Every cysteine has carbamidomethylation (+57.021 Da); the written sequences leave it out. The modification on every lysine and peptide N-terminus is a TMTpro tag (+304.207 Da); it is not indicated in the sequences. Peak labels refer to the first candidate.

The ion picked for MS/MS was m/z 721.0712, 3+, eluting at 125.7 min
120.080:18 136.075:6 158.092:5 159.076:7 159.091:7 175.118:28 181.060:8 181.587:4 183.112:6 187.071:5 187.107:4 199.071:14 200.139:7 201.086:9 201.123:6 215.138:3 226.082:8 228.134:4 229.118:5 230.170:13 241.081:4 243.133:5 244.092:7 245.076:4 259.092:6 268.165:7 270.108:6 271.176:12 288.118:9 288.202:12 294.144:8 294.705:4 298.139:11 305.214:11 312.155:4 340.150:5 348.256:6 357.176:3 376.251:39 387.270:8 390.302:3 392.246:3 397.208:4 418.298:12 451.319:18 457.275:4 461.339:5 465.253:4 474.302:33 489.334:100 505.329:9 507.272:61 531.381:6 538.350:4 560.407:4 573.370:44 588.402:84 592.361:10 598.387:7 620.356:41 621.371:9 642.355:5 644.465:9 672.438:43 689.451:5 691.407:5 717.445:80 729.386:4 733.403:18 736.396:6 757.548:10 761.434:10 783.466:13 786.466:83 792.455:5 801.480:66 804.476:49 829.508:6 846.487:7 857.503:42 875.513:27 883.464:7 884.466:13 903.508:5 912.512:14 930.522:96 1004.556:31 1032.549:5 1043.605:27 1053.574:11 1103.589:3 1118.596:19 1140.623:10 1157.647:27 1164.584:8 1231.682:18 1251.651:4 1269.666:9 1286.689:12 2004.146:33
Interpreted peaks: 175.118 y1 +R | 288.202 y2 +L | 387.270 y3 +V | 474.302 y4 +S | 573.370 y5 +V | 672.438 y6 +V | 801.480 y7 +E | 930.522 y8 +E | 1043.605 y9 +L | 1157.647 y10 +N | 1286.689 y11 +E | 376.251 b1 +A | 489.334 b2 +I | 588.402 b3 +V | 717.445 b4 +E | 804.476 b5 +S | 875.513 b6 +A | 1004.556 b7 +E | 1118.596 b8 +N | 1231.682 b9 +L | 158.092 y1-NH3 | 271.176 y2-NH3 | 457.275 y4-NH3 | 783.466 y7-H2O | 912.512 y8-H2O | 1140.623 y10-NH3 | 1269.666 y11-NH3 | 786.466 b5-H2O | 857.503 b6-H2O | 348.256 a1 | 461.339 a2 | 560.407 a3 | 689.451 a4 | 159.076 int. SA | 187.107 int. VS | 200.139 int. NL-CO | 201.086 int. AE | 201.123 int. VE-CO | 215.138 int. LE-CO | 226.082 int. EN-H2O | 228.134 int. NL | 229.118 int. VE | 241.081 int. EE-H2O | 243.133 int. LE | 244.092 int. EN | 259.092 int. EE | 270.108 int. ESA-H2O | 288.118 int. ESA | 357.176 int. ENL | 305.214 cleaved tag
Top candidate: AIVESAENLEEVVSVLR - 0.99
Modified residues: only the fixed ones
Formula: C88[13C]7H162N22[15N]2O32
Precursor mass error: -2.1 ppm
Cleavages seen: 16 of 16
Probable second peptide in the scan: LSWTADEGIFDSFVIR (3+), giving 505.329 b2 | 621.371 y5 | 691.407 b3 | 736.396 y6 | 792.455 b4 | 883.464 y7 | 1053.574 y9 | 1164.584 b8

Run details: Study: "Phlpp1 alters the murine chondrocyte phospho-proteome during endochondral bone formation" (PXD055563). The sample comes from Mus musculus. Experimental condition: material: chondrocytes; extract: total protein (unenriched); fraction: 11. Proteins were cut into peptides with trypsin. Instrument: Orbitrap Fusion Lumos.